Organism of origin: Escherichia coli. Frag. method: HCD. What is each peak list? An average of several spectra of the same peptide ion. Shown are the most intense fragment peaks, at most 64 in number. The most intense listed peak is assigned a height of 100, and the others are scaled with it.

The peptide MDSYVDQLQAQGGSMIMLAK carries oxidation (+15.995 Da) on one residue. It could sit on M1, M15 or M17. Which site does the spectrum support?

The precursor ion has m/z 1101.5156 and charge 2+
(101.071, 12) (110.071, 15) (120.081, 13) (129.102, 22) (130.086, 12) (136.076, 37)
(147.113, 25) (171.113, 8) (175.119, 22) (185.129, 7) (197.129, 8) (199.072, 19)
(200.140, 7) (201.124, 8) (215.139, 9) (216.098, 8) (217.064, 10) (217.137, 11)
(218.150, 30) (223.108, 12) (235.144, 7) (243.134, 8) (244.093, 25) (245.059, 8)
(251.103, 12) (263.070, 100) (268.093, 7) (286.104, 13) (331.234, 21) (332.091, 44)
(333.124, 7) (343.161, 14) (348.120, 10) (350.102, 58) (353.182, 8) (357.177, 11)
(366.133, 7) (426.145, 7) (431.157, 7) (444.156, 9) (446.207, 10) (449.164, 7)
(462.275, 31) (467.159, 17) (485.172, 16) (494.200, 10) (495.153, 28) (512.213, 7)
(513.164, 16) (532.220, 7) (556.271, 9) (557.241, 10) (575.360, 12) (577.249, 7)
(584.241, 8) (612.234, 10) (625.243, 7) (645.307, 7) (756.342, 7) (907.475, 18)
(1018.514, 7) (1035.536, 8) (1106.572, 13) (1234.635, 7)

The site is M1, that is, M(ox)DSYVDQLQAQGGSMIMLAK. Looking at b2 at 263.070, b3 at 350.102 and y9 at 907.475, the match is with M1, not with M15. The ions b2 at 263.070, b3 at 350.102 and y4 at 462.275 fit M1 and not M17.

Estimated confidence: almost certain
Annotation:
ion	m/z
imm Q	101.071
y1-H2O	129.102
y1-NH3	130.086
imm Y	136.076
y1	147.113
int(LA)	185.129
b2-CH4SO	199.072
y2-H2O	200.140
y2-NH3	201.124
int(DQ-CO)	216.098
y2	218.150
int(SY-CO)	223.108
int(DQ)	244.093
b2-H2O	245.059
int(SY)	251.103
b2	263.070
b3-CH4SO	286.104
y3	331.234
b3-H2O	332.091
int(GGSM)	333.124
int(VDQ)	343.161
int(DSY-H2O)	348.120
b3	350.102
int(DQL)	357.177
int(DSY)	366.133
b4-CH4SO	449.164
y4	462.275
a4	485.172
b4-H2O	495.153
b4	513.164
y5	575.360
a5	584.241
b5	612.234
y9	907.475
y10-NH3	1018.514
y10	1035.536
y11	1106.572
y12	1234.635